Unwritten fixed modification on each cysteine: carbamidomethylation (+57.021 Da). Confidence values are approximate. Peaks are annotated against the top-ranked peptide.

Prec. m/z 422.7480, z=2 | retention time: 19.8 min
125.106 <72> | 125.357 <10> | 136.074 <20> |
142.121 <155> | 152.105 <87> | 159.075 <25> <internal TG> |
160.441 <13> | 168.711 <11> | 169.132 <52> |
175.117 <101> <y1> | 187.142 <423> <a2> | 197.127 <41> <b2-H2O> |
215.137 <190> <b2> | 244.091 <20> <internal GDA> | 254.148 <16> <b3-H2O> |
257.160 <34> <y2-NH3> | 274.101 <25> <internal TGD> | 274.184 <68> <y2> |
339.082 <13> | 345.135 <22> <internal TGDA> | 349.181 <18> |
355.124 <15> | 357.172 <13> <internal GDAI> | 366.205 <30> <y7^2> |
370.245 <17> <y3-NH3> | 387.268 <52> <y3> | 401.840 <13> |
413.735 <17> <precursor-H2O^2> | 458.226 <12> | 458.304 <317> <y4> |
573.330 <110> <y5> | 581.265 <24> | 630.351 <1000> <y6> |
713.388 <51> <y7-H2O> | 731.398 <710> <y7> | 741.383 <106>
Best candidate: LTGDAIVR [0.99]
Formula: C36H65N11O12; Explained intensity: 84%; Bonds covered: 7 of 7; Precursor neutral mass: 843.481 Da; Stretches of unproven order: none

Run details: The proteins had been digested by trypsin. The mass spectrometer used was Orbitrap Exploris 480, with HCD as the fragmentation method.